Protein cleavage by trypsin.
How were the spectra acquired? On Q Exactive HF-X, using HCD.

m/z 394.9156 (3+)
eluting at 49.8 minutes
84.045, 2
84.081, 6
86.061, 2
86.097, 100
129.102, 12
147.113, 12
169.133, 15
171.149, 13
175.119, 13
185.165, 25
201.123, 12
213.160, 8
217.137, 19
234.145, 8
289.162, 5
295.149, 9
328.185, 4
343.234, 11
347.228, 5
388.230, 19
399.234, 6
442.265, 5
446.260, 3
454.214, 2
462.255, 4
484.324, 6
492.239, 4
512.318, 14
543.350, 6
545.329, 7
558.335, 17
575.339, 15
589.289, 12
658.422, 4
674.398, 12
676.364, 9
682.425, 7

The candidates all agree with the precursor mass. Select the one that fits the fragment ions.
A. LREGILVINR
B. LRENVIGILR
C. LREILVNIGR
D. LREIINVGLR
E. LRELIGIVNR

E, namely LRELIGIVNR.

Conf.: confident
Fragment ions: 84.045 is immonium E-H2O | 86.097 is immonium L/I | 175.119 is y1 | 185.165 is internal-IV-CO | 213.160 is internal-IV | 289.162 is y2 | 388.230 is y3 | 399.234 is b3 | 484.324 is a4 | 512.318 is b4 | 558.335 is y5 | 682.425 is b6